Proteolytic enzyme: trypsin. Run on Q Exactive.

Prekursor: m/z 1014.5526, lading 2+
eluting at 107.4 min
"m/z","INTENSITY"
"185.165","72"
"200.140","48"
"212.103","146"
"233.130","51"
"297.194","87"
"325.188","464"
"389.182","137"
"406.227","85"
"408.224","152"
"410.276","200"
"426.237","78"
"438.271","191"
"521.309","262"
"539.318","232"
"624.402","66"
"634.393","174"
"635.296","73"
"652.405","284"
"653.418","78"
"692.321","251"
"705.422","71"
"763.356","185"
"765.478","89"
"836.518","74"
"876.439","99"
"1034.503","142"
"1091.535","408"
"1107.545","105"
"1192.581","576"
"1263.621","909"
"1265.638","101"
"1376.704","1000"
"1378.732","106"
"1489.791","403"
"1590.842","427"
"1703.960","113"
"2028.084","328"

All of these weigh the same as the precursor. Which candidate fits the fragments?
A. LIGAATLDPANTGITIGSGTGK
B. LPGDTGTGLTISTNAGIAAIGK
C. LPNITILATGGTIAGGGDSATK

Choose C, LPNITILATGGTIAGGGDSATK.

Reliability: confident
Fragment assignments: 406.23 y(4), 635.30 y(7), 692.32 y(8), 763.36 y(9), 876.44 y(10), 1034.50 y(12), 1091.54 y(13), 1192.58 y(14), 1263.62 y(15), 1376.70 y(16), 1489.79 y(17), 1590.84 y(18), 325.19 b(3), 438.27 b(4), 539.32 b(5), 652.41 b(6), 765.48 b(7), 836.52 b(8), 521.31 b(5)-H2O, 634.39 b(6)-H2O, 297.19 a(3), 410.28 a(4), 212.10 internal PN, 426.24 internal PNIT